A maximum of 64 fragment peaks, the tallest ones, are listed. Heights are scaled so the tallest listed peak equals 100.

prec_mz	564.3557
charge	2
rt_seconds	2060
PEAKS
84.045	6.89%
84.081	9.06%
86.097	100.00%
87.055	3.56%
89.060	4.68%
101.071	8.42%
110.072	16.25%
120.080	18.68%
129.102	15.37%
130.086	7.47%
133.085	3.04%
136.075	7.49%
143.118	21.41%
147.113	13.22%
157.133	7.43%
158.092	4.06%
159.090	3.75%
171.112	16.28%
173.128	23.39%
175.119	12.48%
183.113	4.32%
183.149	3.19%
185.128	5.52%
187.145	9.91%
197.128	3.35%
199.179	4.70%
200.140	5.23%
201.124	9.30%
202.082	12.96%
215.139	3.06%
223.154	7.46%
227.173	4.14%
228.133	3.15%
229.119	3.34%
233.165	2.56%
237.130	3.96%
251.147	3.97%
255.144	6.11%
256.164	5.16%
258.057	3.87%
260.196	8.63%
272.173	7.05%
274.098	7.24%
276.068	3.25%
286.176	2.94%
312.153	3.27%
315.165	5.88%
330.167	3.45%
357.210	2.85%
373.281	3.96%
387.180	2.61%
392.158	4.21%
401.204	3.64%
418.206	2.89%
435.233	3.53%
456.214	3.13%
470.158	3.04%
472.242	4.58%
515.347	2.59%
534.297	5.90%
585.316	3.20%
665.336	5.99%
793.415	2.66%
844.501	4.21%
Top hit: VALDTLAALLK, almost certain
Elemental formula: C52H94N12O15
Monoisotopic mass: 1126.6962 Da
Error: +0.6 ppm
Backbone bonds with an ion: 4 of 10
Source protein: Cytosolic carboxypeptidase 1 (Agtpbp1, Q641K1)
Location: 222-232
Species: Mus musculus
Measured neutral mass: 1126.697 Da
Order taken from the database: V1-A2, L3-A8
Identified fragments: 84.081 [imm K-NH3] | 86.097 [imm L/I] | 129.102 [y1-H2O+] | 130.086 [y1-NH3+] | 143.118 [a2+] | 147.113 [y1+] | 171.112 [b2+] | 256.164 [int(LAA)] | 260.196 [y2+] | 286.176 [int(TLA)] | 312.153 [int(LDT-H2O)] | 330.167 [int(LDT)] | 357.210 [int(TLAA)] | 373.281 [y3+] | 401.204 [int(ALDT)]

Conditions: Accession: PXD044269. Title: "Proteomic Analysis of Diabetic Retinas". Taxonomy: Mus musculus. Digestion enzyme: trypsin. MS/MS on LTQ Orbitrap Velos, fragmentation by HCD.